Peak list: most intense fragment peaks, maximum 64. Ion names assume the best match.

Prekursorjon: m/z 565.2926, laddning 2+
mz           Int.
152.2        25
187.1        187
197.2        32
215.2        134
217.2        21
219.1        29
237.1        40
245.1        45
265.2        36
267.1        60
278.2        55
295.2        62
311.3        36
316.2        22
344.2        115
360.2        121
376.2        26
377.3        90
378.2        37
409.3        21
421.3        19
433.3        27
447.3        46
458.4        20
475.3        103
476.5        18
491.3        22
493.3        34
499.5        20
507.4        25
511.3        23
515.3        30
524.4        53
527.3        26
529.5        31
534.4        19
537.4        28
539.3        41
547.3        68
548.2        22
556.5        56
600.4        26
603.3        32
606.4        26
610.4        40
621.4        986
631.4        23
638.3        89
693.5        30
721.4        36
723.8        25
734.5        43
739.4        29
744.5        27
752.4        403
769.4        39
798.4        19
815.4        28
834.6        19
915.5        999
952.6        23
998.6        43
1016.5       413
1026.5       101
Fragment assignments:
| m/z | ion |
|---|---|
| 278.2 | y2 |
| 377.3 | y3 |
| 524.4 | y4 |
| 621.4 | y5 |
| 311.3 | y5 2+ |
| 752.4 | y6 |
| 915.5 | y7 |
| 1016.5 | y8 |
| 215.2 | b2 |
| 606.4 | b5 |
| 507.4 | y4-NH3 |
| 603.3 | y5-H2O |
| 734.5 | y6-H2O |
| 998.6 | y8-H2O |
| 197.2 | b2-H2O |
| 491.3 | b4-H2O |
| 834.6 | b7-H2O |
| 187.1 | a2 |
| 360.2 | b3-H2O or y3-NH3 |
Likeliest peptide: LTYMPFVMK
Confidence: 0.99
PTMs: none
Molecular formula: C54H84N10O12S2
Calculated monoisotopic mass: 1128.5712 Da
Mass error: -0.5 ppm
Intensity explained: 69%
Bonds covered: 7 of 8
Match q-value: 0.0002
Residues the ladder does not order: M8-K9

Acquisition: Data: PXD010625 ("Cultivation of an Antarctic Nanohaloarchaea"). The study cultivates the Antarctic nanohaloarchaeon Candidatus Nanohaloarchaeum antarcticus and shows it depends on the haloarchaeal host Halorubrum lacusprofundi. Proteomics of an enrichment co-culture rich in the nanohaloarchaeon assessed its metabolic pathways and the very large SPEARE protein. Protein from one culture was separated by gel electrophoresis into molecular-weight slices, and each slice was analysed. Sample details: run type: fraction series; organism: Candidatus Nanohaloarchaeum antarcticus with Halorubrum lacusprofundi (enrichment co-culture); material: cells (whole cell protein extract); extract: SDS-PAGE gel slice, in-gel trypsin digest; fraction: gel slice 95-175 kDa. The digesting enzyme was trypsin. Acquisition instrument: Orbitrap Fusion Lumos. Fragments were measured at unit resolution, so match them within 0.5 m/z.